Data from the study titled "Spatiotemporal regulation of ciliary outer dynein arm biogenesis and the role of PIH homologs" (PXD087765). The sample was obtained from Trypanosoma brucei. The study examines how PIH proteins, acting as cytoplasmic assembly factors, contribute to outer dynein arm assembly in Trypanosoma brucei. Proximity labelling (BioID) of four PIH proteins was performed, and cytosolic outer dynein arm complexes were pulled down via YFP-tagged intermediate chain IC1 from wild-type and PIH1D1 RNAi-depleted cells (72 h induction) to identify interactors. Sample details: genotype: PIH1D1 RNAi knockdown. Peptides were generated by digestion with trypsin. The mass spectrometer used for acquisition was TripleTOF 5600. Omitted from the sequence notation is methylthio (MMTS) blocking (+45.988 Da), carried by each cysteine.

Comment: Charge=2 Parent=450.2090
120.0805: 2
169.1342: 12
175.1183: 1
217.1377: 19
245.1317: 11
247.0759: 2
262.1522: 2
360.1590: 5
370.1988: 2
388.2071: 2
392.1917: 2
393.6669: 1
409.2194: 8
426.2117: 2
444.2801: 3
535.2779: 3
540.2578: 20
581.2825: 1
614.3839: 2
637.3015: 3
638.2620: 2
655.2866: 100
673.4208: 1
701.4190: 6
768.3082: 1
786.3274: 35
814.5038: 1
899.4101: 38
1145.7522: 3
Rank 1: LMDMFSR (confidence 0.99)
Chemical formula: C38H62N10O11S2 | Precursor error: -0.7 ppm | Matched intensity: 86% | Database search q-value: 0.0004 | From protein: Probable eukaryotic initiation factor 4A (Tb10.61.2130, Q388E8) | Protein positions: 297-303 | Organism: Trypanosoma brucei | Observed mass: 898.403 Da | Order not fixed by the main ion series: none
Interpreted peaks:
120.0805: 2 immonium F
169.1342: 12 none
175.1183: 1 y1
217.1377: 19 a2
245.1317: 11 b2
247.0759: 2 int MD
262.1522: 2 y2
360.1590: 5 b3
370.1988: 2 none
388.2071: 2 none
392.1917: 2 y3-NH3
393.6669: 1 y6++
409.2194: 8 y3
426.2117: 2 none
444.2801: 3 none
535.2779: 3 none
540.2578: 20 y4
581.2825: 1 none
614.3839: 2 none
637.3015: 3 none
638.2620: 2 b5
655.2866: 100 y5
673.4208: 1 none
701.4190: 6 none
768.3082: 1 none
786.3274: 35 y6
814.5038: 1 none
899.4101: 38 parent
1145.7522: 3 none